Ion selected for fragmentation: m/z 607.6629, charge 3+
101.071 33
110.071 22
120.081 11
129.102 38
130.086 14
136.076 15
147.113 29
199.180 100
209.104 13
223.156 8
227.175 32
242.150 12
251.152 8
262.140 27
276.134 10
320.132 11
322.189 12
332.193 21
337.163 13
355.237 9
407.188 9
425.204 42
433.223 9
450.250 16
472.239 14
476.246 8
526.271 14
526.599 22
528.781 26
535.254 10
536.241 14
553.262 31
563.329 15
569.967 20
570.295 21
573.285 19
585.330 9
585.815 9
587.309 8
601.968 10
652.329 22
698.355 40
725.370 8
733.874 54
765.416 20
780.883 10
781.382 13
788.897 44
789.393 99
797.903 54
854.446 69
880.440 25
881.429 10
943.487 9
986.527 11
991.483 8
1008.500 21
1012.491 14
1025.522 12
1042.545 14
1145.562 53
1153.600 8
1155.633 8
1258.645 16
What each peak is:
- y1 +K, 147.113
- y2 +D, 262.140
- y3 +Y, 425.204
- y4 +Q, 553.262
- y5 +V, 652.329
- y6 +L, 765.416
- y7 +D, 880.440
- y8 +Q, 1008.500
- y9 +H, 1145.562
- y9++, 573.285
- y10 +I, 1258.645
- y11++ +H, 698.355
- y12++ +A, 733.874
- y13++ +Q, 797.903
- y14++ +L, 854.446
- y14+++, 569.967
- b2 +IL, 227.175
- b3 +Q, 355.237
- b5 +AH, 563.329
- b9++, 528.781
- b10++ +L, 585.330
- y1-H2O, 129.102
- y1-NH3, 130.086
- y3-H2O, 407.188
- y4-H2O, 535.254
- y4-NH3, 536.241
- y8-NH3, 991.483
- y13-H2O++, 788.897
- y13-NH3++, 789.393
- a2, 199.180
- AH internal, 209.104
- HI-CO internal, 223.156
- LQ internal, 242.150
- HI internal, 251.152
- AHI internal, 322.189
- QAH internal, 337.163
- LQAH internal, 450.250
- imm Q, 101.071
- imm H, 110.071
- imm Y, 136.076
Match: ILQAHIHQDLVQYDK
Reliability: 0.99
Alternatives: -
Modifications: none
Molecular formula: C82H129N23O24
Calculated monoisotopic mass: 1819.9581 Da
Share of listed intensity explained: 80%
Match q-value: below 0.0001
From protein: histidine kinase (Celly_2692, F0RAE6)
Position in protein: 113-127
Order not shown by the fragments: none

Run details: Species listed for the study: Cellulophaga lytica and Pseudosulfitobacter pseudonitzschiae. The digest was prepared with trypsin. Setup: Orbitrap Exploris 480, HCD.